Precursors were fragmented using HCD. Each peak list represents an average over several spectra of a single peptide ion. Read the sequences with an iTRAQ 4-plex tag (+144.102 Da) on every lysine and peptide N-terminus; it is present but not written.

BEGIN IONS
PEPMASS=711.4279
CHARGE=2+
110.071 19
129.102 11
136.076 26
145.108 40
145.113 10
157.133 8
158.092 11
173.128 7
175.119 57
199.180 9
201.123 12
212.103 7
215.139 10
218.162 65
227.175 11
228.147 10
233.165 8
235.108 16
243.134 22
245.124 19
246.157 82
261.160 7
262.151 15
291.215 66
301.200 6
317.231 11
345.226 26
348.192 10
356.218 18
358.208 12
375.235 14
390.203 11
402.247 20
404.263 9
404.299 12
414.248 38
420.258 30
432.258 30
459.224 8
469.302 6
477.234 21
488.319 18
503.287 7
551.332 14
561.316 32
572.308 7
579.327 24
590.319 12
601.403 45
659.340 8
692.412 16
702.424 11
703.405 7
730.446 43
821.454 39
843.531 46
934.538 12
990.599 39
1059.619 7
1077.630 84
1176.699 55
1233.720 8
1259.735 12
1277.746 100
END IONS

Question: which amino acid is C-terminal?
The residue is arginine (R).

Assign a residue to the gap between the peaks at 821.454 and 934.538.
Observed difference: 113.084. Matching residue: leucine or isoleucine (L/I). Residue mass: 113.084.

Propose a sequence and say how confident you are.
{"TVSFIEILLSR": 0.99}

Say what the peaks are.
1077.630 y9, 246.157 b1, 218.162 a1, 175.119 y1, 1176.699 y10, 843.531 y7, 601.403 y5, 730.446 y6, 145.108 intact tag, 821.454 b6, 990.599 y8, 414.248 b3-H2O, 561.316 b4-H2O, 432.258 b3, 345.226 b2, 579.327 b4, 243.134 int IE, 477.234 int SFIE, 245.124 y2-NH3, 488.319 y4, 356.218 int IEI, 692.412 b5, 235.108 int SF, 262.151 y2, 551.332 a4, 375.235 y3, 358.208 y3-NH3, 201.123 int LS, 934.538 b7, 158.092 y1-NH3, 227.175 int IL, 390.203 int FIE, 702.424 precursor-H2O²⁺, 317.231 a2, 348.192 int SFI, 215.139 int IE-CO, 199.180 int IL-CO, 404.263 a3, 233.165 int FI-CO, 1059.619 y9-H2O, 261.160 int FI, 173.128 int LS-CO, 503.287 int FIEI, 469.302 int IEIL

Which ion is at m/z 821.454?
At m/z 821.454: b6, corresponding to the first 6 residues (TVSFIE), charge 1+.